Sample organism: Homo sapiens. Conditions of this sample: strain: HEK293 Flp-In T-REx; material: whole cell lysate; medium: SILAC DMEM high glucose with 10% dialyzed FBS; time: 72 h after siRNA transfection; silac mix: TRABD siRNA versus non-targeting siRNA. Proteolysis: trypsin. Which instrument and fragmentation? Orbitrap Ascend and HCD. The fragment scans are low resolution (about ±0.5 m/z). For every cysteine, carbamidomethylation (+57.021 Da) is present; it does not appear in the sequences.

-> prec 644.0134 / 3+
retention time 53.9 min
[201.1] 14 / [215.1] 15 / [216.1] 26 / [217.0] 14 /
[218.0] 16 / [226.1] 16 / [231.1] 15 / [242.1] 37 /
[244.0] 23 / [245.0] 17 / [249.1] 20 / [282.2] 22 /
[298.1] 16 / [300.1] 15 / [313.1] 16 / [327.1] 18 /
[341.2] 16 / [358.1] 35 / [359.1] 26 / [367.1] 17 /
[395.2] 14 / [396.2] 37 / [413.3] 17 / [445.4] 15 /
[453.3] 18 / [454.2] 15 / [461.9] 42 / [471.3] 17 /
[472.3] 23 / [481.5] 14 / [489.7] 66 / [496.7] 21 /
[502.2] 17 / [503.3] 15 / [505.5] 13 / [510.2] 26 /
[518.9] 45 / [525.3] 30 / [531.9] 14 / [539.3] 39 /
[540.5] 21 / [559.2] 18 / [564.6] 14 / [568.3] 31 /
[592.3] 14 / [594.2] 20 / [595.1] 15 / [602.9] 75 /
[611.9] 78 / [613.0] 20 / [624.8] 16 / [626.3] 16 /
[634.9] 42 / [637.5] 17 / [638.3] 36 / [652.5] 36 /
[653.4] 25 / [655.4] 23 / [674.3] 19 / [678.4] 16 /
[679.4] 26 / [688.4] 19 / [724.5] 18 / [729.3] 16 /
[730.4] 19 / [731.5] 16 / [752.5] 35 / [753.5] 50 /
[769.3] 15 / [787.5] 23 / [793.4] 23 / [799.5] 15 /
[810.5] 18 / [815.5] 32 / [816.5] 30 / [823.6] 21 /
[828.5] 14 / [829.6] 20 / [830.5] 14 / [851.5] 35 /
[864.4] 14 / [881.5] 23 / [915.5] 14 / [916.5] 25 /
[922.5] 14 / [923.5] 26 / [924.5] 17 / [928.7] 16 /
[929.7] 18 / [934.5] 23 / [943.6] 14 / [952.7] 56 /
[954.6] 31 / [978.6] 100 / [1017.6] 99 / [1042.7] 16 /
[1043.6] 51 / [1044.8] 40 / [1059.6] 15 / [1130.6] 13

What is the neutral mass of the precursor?
Evaluating 3 × (m/z − 1.00728) gives 1929.018 Da.

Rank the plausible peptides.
{"FLR[Label:13C(6)15N(4)]EPVVTPQDLEGPGR[Label:13C(6)15N(4)]": "99%"}

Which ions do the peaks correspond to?
242.1 y2, 396.2 y4, 489.7 y9^2+, 525.3 y5, 539.3 b4-NH3, 638.3 y6, 752.5 b6 or y14^2+, 753.5 y7, 823.6 a7, 851.5 b7, 881.5 y8, 952.7 b8, 978.6 y9

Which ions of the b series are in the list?
b7 and b8.

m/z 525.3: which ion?
That peak, m/z 525.3, is y5: the last 5 residues (EGPGR), charge 1+.

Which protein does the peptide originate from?
Microtubule-associated protein 1S (MAP1S, Q66K74), residues 453 to 469.